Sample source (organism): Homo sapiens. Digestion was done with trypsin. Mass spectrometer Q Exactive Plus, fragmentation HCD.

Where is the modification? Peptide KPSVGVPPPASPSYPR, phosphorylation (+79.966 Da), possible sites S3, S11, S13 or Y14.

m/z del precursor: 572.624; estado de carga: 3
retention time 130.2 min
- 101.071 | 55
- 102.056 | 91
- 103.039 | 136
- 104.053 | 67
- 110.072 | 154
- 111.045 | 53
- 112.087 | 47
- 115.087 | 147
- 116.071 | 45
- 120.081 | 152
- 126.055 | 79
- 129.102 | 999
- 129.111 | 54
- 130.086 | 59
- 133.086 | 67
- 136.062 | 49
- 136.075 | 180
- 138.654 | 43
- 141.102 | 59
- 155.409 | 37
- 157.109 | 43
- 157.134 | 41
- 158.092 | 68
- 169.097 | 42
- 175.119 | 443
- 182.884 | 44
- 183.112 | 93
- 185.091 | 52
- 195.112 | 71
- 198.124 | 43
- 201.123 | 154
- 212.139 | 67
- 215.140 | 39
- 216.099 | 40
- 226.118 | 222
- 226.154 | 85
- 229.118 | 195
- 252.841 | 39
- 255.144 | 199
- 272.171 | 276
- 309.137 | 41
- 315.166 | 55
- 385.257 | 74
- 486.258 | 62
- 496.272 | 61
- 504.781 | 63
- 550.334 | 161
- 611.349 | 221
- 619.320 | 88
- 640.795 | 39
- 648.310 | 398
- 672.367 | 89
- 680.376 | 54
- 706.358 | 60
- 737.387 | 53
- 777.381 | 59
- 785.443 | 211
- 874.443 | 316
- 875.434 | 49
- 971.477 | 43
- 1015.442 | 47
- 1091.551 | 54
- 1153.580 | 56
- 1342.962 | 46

With the modification on S3 there is a fit to y9++ at 486.258, b6 at 648.310 and y8 at 874.443; with it on S11 there is not. S3 accounts for y5 at 619.320, b6 at 648.310 and y8 at 874.443, which S13 cannot do. A fit to y5 at 619.320, b6 at 648.310 and y8 at 874.443 is obtained with S3 and not with Y14. The peptide is KPS[Phospho]VGVPPPASPSYPR; the site is S3.

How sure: 0.99
Marked peaks: y1 at 175.119; b6 at 648.310; y8 at 874.443; y2 at 272.171; y2-NH3 at 255.144; imm(Y) at 136.075; b6-H3PO4 at 550.334; y5 at 619.320; b2 at 226.154; y1-NH3 at 158.092; y9++ at 486.258; y6 at 706.358; y7 at 777.381; imm(R-NH3) at 112.087; y9 at 971.477; y1-H2O at 157.109